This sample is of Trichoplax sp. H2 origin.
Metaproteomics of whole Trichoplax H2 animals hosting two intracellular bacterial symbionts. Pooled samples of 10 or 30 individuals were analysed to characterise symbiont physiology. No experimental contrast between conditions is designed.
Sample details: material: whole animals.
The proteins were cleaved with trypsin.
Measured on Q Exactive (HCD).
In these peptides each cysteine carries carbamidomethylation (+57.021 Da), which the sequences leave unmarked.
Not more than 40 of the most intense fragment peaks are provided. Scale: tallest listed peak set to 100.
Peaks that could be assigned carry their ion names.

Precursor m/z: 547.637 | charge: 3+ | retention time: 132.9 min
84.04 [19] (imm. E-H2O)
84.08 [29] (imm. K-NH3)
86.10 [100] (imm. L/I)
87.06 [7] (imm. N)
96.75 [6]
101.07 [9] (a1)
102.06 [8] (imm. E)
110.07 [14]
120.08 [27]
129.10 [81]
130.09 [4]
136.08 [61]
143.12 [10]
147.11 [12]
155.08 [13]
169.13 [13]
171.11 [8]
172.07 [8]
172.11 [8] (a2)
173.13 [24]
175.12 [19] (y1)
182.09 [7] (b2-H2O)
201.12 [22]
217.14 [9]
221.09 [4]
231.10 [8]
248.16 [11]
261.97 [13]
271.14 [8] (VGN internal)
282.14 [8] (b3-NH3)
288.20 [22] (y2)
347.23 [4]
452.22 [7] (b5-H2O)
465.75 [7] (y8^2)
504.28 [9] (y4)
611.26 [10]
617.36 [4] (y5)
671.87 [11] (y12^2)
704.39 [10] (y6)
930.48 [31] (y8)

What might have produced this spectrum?
QAVGNIKPESLSEIR, high, 99%

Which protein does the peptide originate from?
Cytoplasmic dynein 2 heavy chain 1 (TRIADDRAFT_22099, B3RS55, Trichoplax adhaerens), residues 3004 to 3018.

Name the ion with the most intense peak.
mz=86.10; ion=imm. L/I; description=the immonium ion of leucine or isoleucine